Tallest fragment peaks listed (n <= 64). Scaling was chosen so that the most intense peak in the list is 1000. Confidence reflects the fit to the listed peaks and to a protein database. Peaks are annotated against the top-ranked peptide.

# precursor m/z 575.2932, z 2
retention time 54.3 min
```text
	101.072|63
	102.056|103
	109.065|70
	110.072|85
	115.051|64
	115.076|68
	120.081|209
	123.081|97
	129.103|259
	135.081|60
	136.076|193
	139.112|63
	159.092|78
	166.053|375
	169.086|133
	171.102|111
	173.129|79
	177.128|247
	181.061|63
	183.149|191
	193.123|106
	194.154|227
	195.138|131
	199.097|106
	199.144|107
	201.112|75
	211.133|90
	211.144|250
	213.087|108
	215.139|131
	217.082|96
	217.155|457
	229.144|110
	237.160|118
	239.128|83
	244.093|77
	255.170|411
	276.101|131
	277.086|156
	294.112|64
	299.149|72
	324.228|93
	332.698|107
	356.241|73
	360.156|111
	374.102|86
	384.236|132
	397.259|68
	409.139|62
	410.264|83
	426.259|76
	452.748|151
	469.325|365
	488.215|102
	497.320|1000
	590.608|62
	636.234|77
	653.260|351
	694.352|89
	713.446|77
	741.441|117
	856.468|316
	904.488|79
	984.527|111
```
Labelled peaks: 166.05 is y1 +M(ox); 294.11 is y2 +Q; 409.14 is y3 +D; 653.26 is y5 +PF; 384.24 is b3 +RNI; 497.32 is b4 +I; 741.44 is b6 +PF; 856.47 is b7 +D; 984.53 is b8 +Q; 102.06 is y1-CH4SO; 276.10 is y2-H2O; 277.09 is y2-NH3; 636.23 is y5-NH3; 356.24 is a3; 469.33 is a4; 713.45 is a6; 324.23 is int. IIP; 360.16 is int. PFD; 488.22 is int. PFDQ; 101.07 is Q immonium; 120.08 is F immonium
Leading candidate: RNIIPFDQM(ox) 99%
Mods: oxidation on M9 | Explained intensity: 43% | Cleavages seen: 5 of 8 | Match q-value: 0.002 | Species: Mus musculus

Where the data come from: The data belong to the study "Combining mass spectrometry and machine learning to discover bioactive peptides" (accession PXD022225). The sample derives from Mus musculus. Peptidome map of seven metabolically active mouse tissues (liver, muscle, ileum, brain, pancreas, epididymal and subcutaneous fat) from four diabetes-research mouse groups: leptin receptor-deficient db/db versus db/+ on C57BL/KS, and C57BL/6J on low-fat versus high-fat diet, with 12 animals per group. The data were used to train a machine learning model that ranks candidate bioactive peptides, some of which were then tested for function. Heat-stabilized tissue extracted with 0.5% acetic acid or 6 M urea, 10 kDa MWCO filtration, C8 StageTips, no reduction/alkylation; nano-LC C18 160 min gradient on Q Exactive/QE HF, top6 HCD DDA. Conditions of this sample: material: brain; strain: C57BL/KS; genotype: Lepr db/+; health: lean control; time: age 15 weeks. No protease step here; the peptides were measured undigested. MS/MS fragmentation: HCD.